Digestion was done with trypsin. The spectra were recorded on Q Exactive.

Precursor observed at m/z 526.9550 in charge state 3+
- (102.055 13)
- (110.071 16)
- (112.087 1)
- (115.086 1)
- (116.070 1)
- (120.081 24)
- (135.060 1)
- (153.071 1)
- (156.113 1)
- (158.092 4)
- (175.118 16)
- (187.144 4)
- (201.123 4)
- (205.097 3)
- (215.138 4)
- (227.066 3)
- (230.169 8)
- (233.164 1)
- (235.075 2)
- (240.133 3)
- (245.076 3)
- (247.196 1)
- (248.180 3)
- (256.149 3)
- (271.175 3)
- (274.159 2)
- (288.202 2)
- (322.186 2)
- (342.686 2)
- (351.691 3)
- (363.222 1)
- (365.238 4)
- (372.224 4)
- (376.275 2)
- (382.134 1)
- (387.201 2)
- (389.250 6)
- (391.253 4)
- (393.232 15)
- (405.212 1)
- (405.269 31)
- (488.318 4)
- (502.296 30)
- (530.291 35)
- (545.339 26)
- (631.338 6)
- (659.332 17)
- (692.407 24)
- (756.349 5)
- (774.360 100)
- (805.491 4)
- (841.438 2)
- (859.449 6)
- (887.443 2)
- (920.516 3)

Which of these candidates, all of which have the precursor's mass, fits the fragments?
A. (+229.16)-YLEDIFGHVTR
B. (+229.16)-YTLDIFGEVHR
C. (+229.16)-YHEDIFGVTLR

Answer: C
b and y ions matched to peaks: 2 for A, 2 for B and 13 for C.

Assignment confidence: 99%
Matched peaks: 102.055 [imm E], 110.071 [imm H], 112.087 [imm R-NH3], 120.081 [imm F], 158.092 [y1-NH3], 175.118 [y1], 187.144 [internal TL-CO], 201.123 [internal VT], 205.097 [internal FG], 215.138 [internal TL], 227.066 [internal ED-H2O], 230.169 [cleaved tag], 245.076 [internal ED], 271.175 [y2-NH3], 288.202 [y2], 365.238 [a1], 372.224 [y3-NH3], 382.134 [internal HED], 389.250 [y3], 393.232 [b1], 405.212 [internal FGVT], 488.318 [y4], 502.296 [a2], 530.291 [b2], 545.339 [y5], 631.338 [a3], 659.332 [b3], 692.407 [y6], 756.349 [b4-H2O], 774.360 [b4], 805.491 [y7], 859.449 [a5], 887.443 [b5], 920.516 [y8]